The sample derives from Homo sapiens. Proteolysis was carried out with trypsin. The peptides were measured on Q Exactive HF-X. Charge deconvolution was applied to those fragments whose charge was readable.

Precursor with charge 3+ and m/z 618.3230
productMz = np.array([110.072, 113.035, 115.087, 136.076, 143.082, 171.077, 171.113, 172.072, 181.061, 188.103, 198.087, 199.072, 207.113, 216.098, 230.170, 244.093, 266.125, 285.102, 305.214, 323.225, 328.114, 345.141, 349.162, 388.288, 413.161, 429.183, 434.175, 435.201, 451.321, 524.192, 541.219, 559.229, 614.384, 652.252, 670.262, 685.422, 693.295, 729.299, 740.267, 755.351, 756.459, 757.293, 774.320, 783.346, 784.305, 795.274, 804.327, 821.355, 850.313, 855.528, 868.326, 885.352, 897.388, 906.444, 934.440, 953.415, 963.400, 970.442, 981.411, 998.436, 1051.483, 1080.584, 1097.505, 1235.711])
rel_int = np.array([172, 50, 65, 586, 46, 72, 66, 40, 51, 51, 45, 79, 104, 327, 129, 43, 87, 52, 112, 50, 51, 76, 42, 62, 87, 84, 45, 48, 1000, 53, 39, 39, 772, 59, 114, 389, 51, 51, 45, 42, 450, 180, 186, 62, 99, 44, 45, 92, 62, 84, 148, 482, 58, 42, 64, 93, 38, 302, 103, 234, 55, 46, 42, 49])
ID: TNEQM[+15.9949]HQLVAAYK[+304.2071] (0.95)
Molecular formula: C74[13C]7H130N20[15N]2O25S
Matched intensity: 77%
Cleavages seen: 9 of 12
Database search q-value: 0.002
Taxon: Homo sapiens
Neutral mass: 1851.947 Da
Matched peaks: y1+ at 451.321, y2+ at 614.384, Imm-Y at 136.076, b7+ at 885.352, y4+ at 756.459, y3+ at 685.422, b2+ at 216.098, a8+ at 970.442, b8+ at 998.436, b6+ at 757.293, Imm-H at 110.072, b7-NH3+ at 868.326, whole tag at 305.214, b8-NH3+ at 981.411, b7-CH4SO+ at 821.355, QM[+15.9949]H internal at 413.161, HQ internal at 266.125, y5+ at 855.528, b2-NH3+ at 199.072, b3+ at 345.141, VA internal at 171.113, AA-CO internal at 115.087, b8-CH4SO+ at 934.440, M[+15.9949]H internal at 285.102, a6+ at 729.299, b6-CH4SO+ at 693.295, b3-NH3+ at 328.114, a2+ at 188.103, AA internal at 143.082, b2-H2O+ at 198.087, b7-H2O++ at 434.175, b6-NH3+ at 740.267, NE internal at 244.093, b9+ at 1097.505, QM[+15.9949]HQ internal at 541.219